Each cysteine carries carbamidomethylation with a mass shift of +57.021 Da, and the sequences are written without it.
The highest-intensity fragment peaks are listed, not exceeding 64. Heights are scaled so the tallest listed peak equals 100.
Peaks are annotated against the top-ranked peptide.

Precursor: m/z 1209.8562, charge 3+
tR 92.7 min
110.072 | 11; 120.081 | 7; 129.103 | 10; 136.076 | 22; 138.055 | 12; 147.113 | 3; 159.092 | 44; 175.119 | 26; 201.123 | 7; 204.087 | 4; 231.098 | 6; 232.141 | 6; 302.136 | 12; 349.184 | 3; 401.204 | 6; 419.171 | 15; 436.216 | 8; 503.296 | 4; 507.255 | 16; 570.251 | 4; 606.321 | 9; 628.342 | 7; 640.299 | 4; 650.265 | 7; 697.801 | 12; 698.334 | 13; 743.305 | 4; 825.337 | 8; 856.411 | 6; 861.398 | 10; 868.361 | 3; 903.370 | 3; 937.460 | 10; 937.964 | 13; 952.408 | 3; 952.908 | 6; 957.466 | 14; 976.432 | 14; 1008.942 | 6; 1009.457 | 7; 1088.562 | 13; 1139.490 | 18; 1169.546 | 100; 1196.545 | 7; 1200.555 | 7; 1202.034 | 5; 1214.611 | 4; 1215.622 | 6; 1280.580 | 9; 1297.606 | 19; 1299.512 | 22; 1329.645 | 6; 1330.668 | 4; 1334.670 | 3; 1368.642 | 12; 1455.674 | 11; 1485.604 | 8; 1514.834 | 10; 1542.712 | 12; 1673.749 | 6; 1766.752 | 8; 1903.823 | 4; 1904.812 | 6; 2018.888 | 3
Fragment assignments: y1 +R (175.119); y3 +SS (349.184); y4 +S (436.216); y5 +A (507.255); y6 +V (606.321); y8 +SY (856.411); y9 +T (957.466); y11 +PD (1169.546); y12 +Q (1297.606); y13 +A (1368.642); y14 +S (1455.674); y15 +S (1542.712); y16 +M (1673.749); y12-NH3 (1280.580); y12-H2O 2+ (640.299); int(SL) (201.123); imm Y (136.076); imm W (159.092)
Peptide: [+42.0106]-M[+15.9949]VEGDTIYDYCWYSLMSSAQPDTSYVASSSR, 0.85
Mods: acetylation on the N-terminus and oxidation on M1
Calculated mass: 3626.5164 Da
Backbone bonds with an ion: 13 of 30
Source protein: Telomerase Cajal body protein 1 (WRAP53, Q9BUR4)
Measured neutral mass: 3626.547 Da

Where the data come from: Sampled organism(s): Homo sapiens. Sample details: material: bladder tissue; method: LC-MS/MS, Q Exactive HF. The proteins had been digested by trypsin. Fragmentation used: HCD.